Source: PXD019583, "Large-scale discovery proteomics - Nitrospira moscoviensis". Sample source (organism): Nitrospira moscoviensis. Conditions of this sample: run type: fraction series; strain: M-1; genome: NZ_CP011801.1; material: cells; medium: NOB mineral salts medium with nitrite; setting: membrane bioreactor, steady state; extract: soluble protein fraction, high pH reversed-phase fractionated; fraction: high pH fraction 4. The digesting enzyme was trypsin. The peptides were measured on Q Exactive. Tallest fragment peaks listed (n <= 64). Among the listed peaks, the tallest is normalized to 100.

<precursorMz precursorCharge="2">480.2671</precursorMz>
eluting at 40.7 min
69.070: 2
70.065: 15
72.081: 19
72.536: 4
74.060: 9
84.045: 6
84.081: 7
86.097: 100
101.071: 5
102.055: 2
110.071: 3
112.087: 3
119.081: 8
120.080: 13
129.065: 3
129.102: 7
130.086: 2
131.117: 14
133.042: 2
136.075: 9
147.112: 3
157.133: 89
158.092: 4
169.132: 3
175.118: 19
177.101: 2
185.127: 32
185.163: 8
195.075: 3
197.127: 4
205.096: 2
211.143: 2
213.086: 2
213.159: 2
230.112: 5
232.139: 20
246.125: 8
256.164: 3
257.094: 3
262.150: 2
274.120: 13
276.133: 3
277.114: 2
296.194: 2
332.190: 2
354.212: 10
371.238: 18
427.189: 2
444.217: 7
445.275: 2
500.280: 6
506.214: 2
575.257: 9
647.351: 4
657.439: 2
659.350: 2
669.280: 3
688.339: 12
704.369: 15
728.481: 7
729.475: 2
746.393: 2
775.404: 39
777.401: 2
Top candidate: AIAGFEPVR
Assignment confidence: secure
Calculated monoisotopic mass: 958.5236 Da | Intensity explained: 68% | Protein: Spermidine/putrescine import ATP-binding protein PotA (potA, A0A0K2G9S3) | Residues: 75-83 | Precursor neutral mass: 958.520 Da | Order not shown by the fragments: A1-I2, P7-V8
What each peak is: 70.065 P immonium; 72.081 V immonium; 84.045 E-H2O immonium; 86.097 L/I immonium; 101.071 internal AG-CO; 102.055 E immonium; 112.087 R-NH3 immonium; 120.080 F immonium; 129.065 internal AG; 157.133 a2; 158.092 y1-NH3; 169.132 internal PV-CO; 175.118 y1; 177.101 internal GF-CO; 185.127 b2; 197.127 internal PV; 205.096 internal GF; 256.164 b3; 276.133 internal AGF; 277.114 internal FE; 354.212 y3-NH3; 371.238 y3; 500.280 y4; 647.351 y5; 704.369 y6; 775.404 y7